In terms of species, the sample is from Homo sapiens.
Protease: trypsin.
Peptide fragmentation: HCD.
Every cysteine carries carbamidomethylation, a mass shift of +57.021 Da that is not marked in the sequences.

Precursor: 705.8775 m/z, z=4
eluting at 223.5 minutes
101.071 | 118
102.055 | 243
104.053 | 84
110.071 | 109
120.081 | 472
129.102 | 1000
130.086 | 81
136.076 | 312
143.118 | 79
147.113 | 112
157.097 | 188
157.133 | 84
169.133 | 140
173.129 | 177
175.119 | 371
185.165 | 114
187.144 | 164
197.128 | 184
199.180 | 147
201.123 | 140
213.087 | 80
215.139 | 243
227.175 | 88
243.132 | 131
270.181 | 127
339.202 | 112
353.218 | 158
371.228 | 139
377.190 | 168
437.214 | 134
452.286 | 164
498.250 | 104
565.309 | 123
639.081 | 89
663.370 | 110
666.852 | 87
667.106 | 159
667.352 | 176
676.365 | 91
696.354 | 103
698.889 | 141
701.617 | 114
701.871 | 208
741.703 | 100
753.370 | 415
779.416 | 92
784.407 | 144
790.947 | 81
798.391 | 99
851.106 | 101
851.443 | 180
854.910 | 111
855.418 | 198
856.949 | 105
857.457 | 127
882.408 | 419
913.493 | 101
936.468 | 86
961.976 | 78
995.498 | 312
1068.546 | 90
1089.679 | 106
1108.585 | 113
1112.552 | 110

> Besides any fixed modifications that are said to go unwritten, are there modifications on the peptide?
Negative.

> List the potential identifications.
GVITVKDGKTLNDELEIIEGMKFDR (0.99)

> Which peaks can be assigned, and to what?
175.12  y1+
437.21  y3+
565.31  y4+
696.35  y5+
753.37  y6+
377.19  y6++
882.41  y7+
995.50  y8+
498.25  y8++
1108.59  y9+
854.91  y14++
961.98  y16++
741.70  y19+++
784.41  y20+++
851.11  y22+++
157.10  b2+
270.18  b3+
371.23  b4+
856.95  b16++
913.49  b17++
666.85  y11-H2O++
667.35  y11-NH3++
353.22  b4-H2O+
452.29  b5-H2O+
129.10  a2+
701.62  precursor-NH3++++
173.13  int TV-CO
187.14  int IT-CO
197.13  int IT-H2O
199.18  int II-CO
201.12  int TV
215.14  int IT
227.18  int II
243.13  int EL
102.06  immonium E
104.05  immonium M
120.08  immonium F
701.87  precursor-NH3++++ iso1
851.44  y22+++ iso1
855.42  y14++ iso1
857.46  b16++ iso1

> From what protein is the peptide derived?
60 kDa heat shock protein, mitochondrial (HSPD1, P10809), residues 197 to 221.

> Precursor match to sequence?
The calculated value is m/z 705.8758, and the resulting error is +2.5 ppm.

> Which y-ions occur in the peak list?
y1, y3, y4, y5, y6, y7, y8, y9, y14, y16, y19, y20 and y22.

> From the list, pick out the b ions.
b2, b3, b4, b16 and b17.